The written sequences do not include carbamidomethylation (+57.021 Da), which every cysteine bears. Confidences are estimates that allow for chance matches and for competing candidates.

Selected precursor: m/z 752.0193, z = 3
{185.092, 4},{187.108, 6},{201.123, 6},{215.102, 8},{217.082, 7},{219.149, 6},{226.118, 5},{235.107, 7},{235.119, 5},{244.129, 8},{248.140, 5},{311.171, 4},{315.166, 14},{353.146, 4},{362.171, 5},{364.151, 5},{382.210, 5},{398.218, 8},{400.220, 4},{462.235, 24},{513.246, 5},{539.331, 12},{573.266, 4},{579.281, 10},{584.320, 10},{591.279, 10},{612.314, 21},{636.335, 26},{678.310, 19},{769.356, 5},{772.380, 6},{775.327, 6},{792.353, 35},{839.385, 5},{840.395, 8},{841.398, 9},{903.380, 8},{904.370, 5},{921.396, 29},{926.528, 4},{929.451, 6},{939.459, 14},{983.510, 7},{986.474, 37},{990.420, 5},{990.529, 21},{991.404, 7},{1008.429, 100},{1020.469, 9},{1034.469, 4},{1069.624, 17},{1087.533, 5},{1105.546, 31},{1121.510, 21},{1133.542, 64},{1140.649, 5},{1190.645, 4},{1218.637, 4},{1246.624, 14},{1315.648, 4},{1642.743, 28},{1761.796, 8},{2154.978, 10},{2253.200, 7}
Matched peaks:
- 244.129: y_2
- 315.166: y_3
- 462.235: y_4
- 591.279: y_5
- 678.310: y_6
- 792.353: y_7
- 921.396: y_8
- 1008.429: y_9
- 1121.510: y_10
- 1642.743: y_15
- 2154.978: y_19
- 215.102: b_2
- 362.171: b_3
- 612.314: b_5
- 929.451: b_8
- 986.474: b_9
- 1133.542: b_10
- 1246.624: b_11
- 226.118: y_2-H2O
- 573.266: y_5-H2O
- 775.327: y_7-NH3
- 903.380: y_8-H2O
- 904.370: y_8-NH3
- 990.420: y_9-H2O
- 991.404: y_9-NH3
- 1761.796: y_16-H2O
- 1315.648: b_12-H2O
- 187.108: a_2
- 584.320: a_5
- 1105.546: a_10
- 1218.637: a_11
- 201.123: LS internal
- 217.082: SE internal
- 235.119: HP internal
- 364.151: SEF internal
- 398.218: FIH internal
- 513.246: DFIH internal
Leading candidate: VDFIHPGYGFLSENSEFAD[Dehydrated]K [0.90]
PTMs: dehydration on D19 | Elemental formula: C105H144N24O32 | Share of listed intensity explained: 73% | Backbone bonds with an ion: 15 of 19 | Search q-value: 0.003 | Measured neutral mass: 2253.036 Da | Order not shown by the fragments: I4-H5, P6-Y8, D19-K20

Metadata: The sample was sourced from Saccharomyces cerevisiae. Conditions of this sample: material: affinity pull-down eluate. Enzyme used for proteolysis: trypsin. Instrument | Orbitrap Fusion Lumos. Note that fragments of known charge are reported as if singly charged.